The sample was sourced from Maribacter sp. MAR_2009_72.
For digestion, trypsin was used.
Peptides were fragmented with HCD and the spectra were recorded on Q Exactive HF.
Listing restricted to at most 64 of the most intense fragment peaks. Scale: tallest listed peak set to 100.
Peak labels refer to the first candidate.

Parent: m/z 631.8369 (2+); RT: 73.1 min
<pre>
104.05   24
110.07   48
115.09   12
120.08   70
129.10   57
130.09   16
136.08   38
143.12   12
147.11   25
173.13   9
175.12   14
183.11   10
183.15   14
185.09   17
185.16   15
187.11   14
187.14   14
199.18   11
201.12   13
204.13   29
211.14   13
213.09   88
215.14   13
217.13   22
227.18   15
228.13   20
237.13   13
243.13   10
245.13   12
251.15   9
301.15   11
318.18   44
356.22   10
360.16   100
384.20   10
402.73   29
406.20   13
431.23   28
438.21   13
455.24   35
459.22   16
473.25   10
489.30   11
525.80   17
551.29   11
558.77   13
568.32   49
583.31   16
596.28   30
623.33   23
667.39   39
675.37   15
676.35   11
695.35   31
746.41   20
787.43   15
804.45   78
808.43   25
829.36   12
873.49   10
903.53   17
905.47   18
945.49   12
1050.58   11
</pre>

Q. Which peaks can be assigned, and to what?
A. 147.11 (y1) | 204.13 (y2) | 318.18 (y3) | 455.24 (y4) | 568.32 (y5) | 667.39 (y6) | 804.45 (y7) | 402.73 (y7(2+)) | 903.53 (y8) | 1050.58 (y9) | 525.80 (y9(2+)) | 583.31 (y10(2+)) | 213.09 (b2) | 360.16 (b3) | 459.22 (b4) | 596.28 (b5) | 695.35 (b6) | 808.43 (b7) | 945.49 (b8) | 473.25 (b8(2+)) | 129.10 (y1-H2O) | 130.09 (y1-NH3) | 187.11 (y2-NH3) | 301.15 (y3-NH3) | 438.21 (y4-NH3) | 551.29 (y5-NH3) | 787.43 (y7-NH3) | 185.09 (a2) | 431.23 (a4) | 623.33 (precursor-NH3(2+)) | 237.13 (internal VH) | 251.15 (internal LH) | 384.20 (internal FVH) | 110.07 (immonium H) | 120.08 (immonium F)

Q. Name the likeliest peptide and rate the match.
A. PDFVHVLHNGK (confident, 99%)

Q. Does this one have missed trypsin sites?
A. Missed sites: 0.

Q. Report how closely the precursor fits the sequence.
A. The theoretical value, m/z 631.8357, yields a relative error of +2.0 ppm.

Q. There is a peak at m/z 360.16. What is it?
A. At m/z 360.16: b3, corresponding to the first 3 residues (PDF), charge 1+.

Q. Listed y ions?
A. y1, y2, y3, y4, y5, y6, y7, y8, y9 and y10.